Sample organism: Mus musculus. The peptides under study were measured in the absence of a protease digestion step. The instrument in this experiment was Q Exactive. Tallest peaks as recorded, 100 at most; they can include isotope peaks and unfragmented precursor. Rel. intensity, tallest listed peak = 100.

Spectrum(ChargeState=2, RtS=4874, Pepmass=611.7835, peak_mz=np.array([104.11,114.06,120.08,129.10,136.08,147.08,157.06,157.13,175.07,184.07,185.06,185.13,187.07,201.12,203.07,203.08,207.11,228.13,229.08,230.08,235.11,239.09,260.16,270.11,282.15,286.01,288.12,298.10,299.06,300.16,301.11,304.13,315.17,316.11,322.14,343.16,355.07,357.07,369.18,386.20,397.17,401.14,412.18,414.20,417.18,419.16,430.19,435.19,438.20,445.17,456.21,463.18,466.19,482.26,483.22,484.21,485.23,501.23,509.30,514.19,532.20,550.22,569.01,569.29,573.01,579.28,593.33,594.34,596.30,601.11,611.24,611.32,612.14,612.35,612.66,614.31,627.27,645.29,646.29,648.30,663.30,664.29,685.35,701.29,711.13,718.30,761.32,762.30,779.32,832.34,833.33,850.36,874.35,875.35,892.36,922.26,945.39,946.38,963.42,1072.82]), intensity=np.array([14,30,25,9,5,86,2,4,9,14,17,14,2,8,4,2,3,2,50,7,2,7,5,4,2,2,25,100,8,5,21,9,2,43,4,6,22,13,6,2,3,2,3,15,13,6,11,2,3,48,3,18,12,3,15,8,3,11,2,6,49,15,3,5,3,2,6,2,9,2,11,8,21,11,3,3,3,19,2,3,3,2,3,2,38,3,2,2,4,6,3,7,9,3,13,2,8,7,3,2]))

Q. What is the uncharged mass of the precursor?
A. 1221.552 Da, from (m/z − 1.00728) × 2.

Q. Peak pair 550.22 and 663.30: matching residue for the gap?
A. gap=113.08; residue=leucine or isoleucine (L/I); residue mass=113.08

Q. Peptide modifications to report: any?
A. Yes, the following: acetylation on the N-terminus.

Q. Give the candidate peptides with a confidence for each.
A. (ac)-ADSFSLNDALAG - 99%

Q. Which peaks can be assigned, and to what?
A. [(147.08, "y2"), (260.16, "y3"), (114.06, "b1"), (229.08, "b2"), (316.11, "b3"), (463.18, "b4"), (550.22, "b5"), (663.30, "b6"), (892.36, "b8"), (963.42, "b9"), (298.10, "b3-H2O"), (445.17, "b4-H2O"), (532.20, "b5-H2O"), (645.29, "b6-H2O"), (874.35, "b8-H2O"), (875.35, "b8-NH3"), (945.39, "b9-H2O"), (946.38, "b9-NH3"), (288.12, "a3"), (435.19, "a4"), (157.13, "internal AL-CO"), (175.07, "internal DS-CO"), (185.06, "internal DS-H2O"), (185.13, "internal AL"), (187.07, "internal DA"), (201.12, "internal SL"), (203.07, "internal DS"), (207.11, "internal SF-CO"), (228.13, "internal LN"), (230.08, "internal ND"), (235.11, "internal SF"), (300.16, "internal DAL"), (301.11, "internal NDA"), (304.13, "internal SFS-H2O"), (315.17, "internal SLN"), (322.14, "internal SFS"), (343.16, "internal LND"), (414.20, "internal LNDA"), (430.19, "internal SLND"), (120.08, "F immonium")]

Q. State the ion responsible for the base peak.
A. m/z 298.10 = b3-H2O; the first 3 residues (ADS), charge 1+ after loss of water.

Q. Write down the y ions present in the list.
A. y2 and y3.